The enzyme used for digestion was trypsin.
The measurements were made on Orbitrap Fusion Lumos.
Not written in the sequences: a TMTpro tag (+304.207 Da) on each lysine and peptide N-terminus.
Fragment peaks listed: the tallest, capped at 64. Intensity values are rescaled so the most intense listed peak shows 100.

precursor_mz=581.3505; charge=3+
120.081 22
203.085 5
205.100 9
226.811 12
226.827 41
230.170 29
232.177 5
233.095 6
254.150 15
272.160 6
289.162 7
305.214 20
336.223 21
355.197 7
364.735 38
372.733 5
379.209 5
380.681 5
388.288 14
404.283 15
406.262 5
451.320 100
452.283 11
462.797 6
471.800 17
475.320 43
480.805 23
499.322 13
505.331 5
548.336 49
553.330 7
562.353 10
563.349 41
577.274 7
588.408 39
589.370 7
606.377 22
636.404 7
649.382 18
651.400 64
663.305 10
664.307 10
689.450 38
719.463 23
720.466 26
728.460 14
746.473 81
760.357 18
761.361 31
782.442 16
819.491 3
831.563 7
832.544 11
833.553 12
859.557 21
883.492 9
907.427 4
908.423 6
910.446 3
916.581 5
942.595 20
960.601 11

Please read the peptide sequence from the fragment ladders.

Precursor neutral mass is 1741.030 Da (m/z 581.3505, charge state 3+).

From a start of water plus a proton (19.018), the y ions read from the C-terminal end:
y1 451.320: +432.302 = K(+304.21)
y3 651.400: +200.080 = possibly A + E, or C + P (order not shown)
y4 782.442: +131.042 = M
y5 883.492: +101.050 = T
Subtracting the last y ion from MH+: 858.54 = an open gap

We read the b series from the N-terminus, starting from a proton (1.007):
b1 404.283: +403.276 = V with the terminal +304.21
b2 475.320: +71.037 = A
b3 588.408: +113.088 = L/I
b4 689.450: +101.042 = T
b5 746.473: +57.023 = G
b6 859.557: +113.084 = L/I
b7 960.601: +101.044 = T

Putting the steps together: VALTGLTM[gap 200.080]K. This is not a full sequence. L = Leu or Ile.

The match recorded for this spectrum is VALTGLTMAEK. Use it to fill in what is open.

200.080 = AE (calculated 200.080)
Total: 1741.030 Da calculated, 1741.030 Da from the precursor.

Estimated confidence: 0.99
Peak assignments: {"y1": 451.320, "b5": 746.473, "y3": 651.400, "b2": 475.320, "b3": 588.408, "b4": 689.450, "b6": 859.557, "b7-H2O": 942.595, "cleaved tag": 305.214, "y4": 782.442, "b1": 404.283, "int LTG-H2O": 254.150, "b5-H2O": 728.460, "b7": 960.601, "y2-H2O": 562.353, "int TM-CO": 205.100, "y5": 883.492, "a6": 831.563, "int TM": 233.095, "int LTG": 272.160, "int MA": 203.085}
Probably co-isolated: TVTLLFPSTGENR (3+), giving y2 289.162, b2 505.331, b3 606.377, y6 663.305, b4 719.463, y7 760.357, b5 832.544, y8 907.427